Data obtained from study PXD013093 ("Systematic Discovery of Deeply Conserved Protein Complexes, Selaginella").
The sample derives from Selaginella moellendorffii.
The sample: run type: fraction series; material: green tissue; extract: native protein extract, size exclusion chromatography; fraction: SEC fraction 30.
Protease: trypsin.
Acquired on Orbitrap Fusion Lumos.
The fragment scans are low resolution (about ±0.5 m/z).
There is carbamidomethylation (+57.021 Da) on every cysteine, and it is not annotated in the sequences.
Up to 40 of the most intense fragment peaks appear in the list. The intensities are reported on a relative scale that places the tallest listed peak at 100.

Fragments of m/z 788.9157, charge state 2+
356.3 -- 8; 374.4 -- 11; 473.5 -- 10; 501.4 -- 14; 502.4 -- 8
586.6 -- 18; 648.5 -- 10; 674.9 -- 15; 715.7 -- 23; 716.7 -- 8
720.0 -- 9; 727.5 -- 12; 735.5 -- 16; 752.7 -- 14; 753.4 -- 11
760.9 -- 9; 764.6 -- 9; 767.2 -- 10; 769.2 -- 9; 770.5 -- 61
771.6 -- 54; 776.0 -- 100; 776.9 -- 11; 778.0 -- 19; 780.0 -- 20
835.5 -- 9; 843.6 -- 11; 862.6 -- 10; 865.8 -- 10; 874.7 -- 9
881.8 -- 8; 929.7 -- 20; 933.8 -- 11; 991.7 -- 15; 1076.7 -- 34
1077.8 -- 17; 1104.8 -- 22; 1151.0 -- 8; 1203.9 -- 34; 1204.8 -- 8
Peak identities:
m/z 374.4: y3 +QVK
m/z 473.5: y4 +V
m/z 586.6: y5 +L
m/z 715.7: y6 +E
m/z 929.7: y8 +DV
m/z 1076.7: y9 +F
m/z 501.4: b4
m/z 648.5: b5 +F
m/z 862.6: b7 +DV
m/z 991.7: b8 +E
m/z 1104.8: b9 +L
m/z 1203.9: b10 +V
m/z 780.0: prec-H2O++
m/z 716.7: y6 iso1
m/z 1077.8: y9 iso1
m/z 1204.8: b10 iso1
Hits: {"[Gln->pyro-Glu]-QFEIFDVELVQVK": 0.99}
PTMs: cyclisation to pyroglutamate on the N-terminus
Precursor error: -1.0 ppm
Share of listed intensity explained: 38%
Cleavages seen: 6 of 12
Observed mass: 1575.817 Da
Stretches of unproven order: Q1-I4, D6-V7, Q11-K13